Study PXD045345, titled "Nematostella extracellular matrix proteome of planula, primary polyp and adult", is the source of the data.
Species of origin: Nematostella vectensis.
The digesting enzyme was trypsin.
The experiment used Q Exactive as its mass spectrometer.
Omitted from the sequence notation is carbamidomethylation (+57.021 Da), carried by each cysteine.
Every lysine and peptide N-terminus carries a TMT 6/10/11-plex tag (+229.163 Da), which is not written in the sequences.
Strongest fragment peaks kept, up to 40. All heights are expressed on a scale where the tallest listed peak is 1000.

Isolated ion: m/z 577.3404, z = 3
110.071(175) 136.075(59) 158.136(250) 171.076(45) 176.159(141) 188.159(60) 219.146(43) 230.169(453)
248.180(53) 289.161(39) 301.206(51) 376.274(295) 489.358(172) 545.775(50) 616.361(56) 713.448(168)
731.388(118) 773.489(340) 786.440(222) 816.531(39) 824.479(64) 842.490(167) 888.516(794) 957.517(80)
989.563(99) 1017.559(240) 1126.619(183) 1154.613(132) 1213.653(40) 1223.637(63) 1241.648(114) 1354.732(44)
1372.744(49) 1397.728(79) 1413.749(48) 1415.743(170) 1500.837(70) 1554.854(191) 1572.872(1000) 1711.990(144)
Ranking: {"AKDDEHSLK": 0.99}
Formula: C67[13C]12H131N16[15N]3O23; Calculated mass: 1728.9979 Da; Precursor mass error: +0.9 ppm; Explained intensity: 56%; Bond coverage: 7 of 8; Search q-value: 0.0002; Neutral mass: 1728.999 Da; Order taken from the database: K2-D3
Interpreted peaks: H immonium 110.071 | intact tag 230.169 | b(1) 301.206 | y(1) 376.274 | y(2) 489.358 | y(4) 713.448 | b(3) 773.489 | y(5)-H2O 824.479 | y(5) 842.490 | b(4) 888.516 | y(6) 957.517 | a(5) 989.563 | b(5) 1017.559 | a(6) 1126.619 | b(6) 1154.613 | a(7) 1213.653 | b(7)-H2O 1223.637 | b(7) 1241.648 | b(8) 1354.732